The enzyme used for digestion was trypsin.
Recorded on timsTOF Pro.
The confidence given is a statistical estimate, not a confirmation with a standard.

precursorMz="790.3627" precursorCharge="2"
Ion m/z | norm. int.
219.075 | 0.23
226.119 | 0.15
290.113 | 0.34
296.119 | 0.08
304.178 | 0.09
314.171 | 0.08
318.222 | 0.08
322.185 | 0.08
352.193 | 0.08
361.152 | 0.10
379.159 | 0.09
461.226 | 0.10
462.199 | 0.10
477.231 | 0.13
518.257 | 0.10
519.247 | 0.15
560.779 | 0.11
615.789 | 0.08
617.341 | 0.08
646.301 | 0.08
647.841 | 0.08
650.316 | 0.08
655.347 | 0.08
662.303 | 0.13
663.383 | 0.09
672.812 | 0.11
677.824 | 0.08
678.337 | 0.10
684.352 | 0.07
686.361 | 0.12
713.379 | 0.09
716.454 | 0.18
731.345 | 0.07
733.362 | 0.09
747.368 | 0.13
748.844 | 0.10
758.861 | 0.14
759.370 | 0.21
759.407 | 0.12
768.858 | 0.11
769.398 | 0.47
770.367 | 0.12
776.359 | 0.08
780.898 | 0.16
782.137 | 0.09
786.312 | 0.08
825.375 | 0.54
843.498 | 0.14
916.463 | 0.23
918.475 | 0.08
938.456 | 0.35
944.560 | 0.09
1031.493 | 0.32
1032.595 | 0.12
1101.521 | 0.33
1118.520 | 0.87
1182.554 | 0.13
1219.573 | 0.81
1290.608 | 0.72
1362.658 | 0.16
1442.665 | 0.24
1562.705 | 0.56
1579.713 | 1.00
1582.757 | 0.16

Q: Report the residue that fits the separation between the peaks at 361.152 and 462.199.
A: Here the gap is 101.047, a match for threonine (T) with its residue mass of 101.048.

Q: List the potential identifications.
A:
1. M(ox)AAATSDFGYNLFR (prob. 99%)

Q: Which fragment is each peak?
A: 322.185 = y2+ | 769.398 = y6+ | 916.463 = y7+ | 1031.493 = y8+ | 1118.520 = y9+ | 1219.573 = y10+ | 1290.608 = y11+ | 219.075 = b2+ | 290.113 = b3+ | 361.152 = b4+ | 462.199 = b5+ | 304.178 = y2-H2O+ | 672.812 = y12-NH3++ | 226.119 = b3-CH4SO+ | 1579.713 = parent+

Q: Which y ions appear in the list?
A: y2, y6, y7, y8, y9, y10 and y11.

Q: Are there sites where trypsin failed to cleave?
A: It has none.

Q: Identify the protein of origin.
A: Serpin domain-containing protein (GSONMT00060072001, A0A060WQ76, Oncorhynchus mykiss), residues 114 to 127 (not unique: other genes encoding it, 7).